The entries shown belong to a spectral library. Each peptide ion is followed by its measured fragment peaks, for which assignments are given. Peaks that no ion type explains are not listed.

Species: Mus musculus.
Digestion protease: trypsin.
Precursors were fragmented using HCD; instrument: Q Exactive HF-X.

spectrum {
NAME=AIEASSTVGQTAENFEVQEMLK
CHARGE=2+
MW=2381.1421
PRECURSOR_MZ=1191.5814
Ion m/z|rel_int|assignment
185.128|17|b2+
258.109|6|internal-QE
260.197|7|y2+
314.170|22|b3+
385.207|18|b4+
391.238|8|y3+
472.239|20|b5+
520.281|13|y4+
541.260|8|b6-H2O+
630.328|6|y5-H2O+
631.311|8|y5-NH3+
642.308|14|b7-H2O+
648.338|27|y5+
660.319|5|b7+
741.376|15|b8-H2O+
747.416|15|y6+
876.452|14|y7+
1023.518|13|y8+
1137.561|20|y9+
1266.606|17|y10+
1337.641|29|y11+
1438.689|40|y12+
1549.713|9|y13-NH3+
1566.743|12|y13+
1605.768|8|y14-H2O+
1606.752|16|y14-NH3+
1623.769|100|y14+
1722.828|23|y15+
1910.916|9|y17+
}
Confidence in the match: 99%

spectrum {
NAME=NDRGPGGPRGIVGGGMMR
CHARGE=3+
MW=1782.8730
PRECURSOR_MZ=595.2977
Ion m/z|rel_int|assignment
158.092|14|y1-NH3+
175.119|53|y1+
289.133|16|y2-NH3+
386.178|16|b3+
454.226|14|b9++
474.225|14|b10-NH3++
518.940|100|y16+++
557.290|14|y11-NH3++
589.296|20|prec-H2O+++
589.623|76|prec-NH3+++
608.262|53|y6+
654.295|13|b7+
671.345|21|y14++
674.342|26|b15++
699.860|60|y15++
707.332|38|y7+
739.859|35|b16++
769.388|17|y16-NH3++
805.388|28|b17++
877.431|18|y9+
}
Confidence in the match: 99%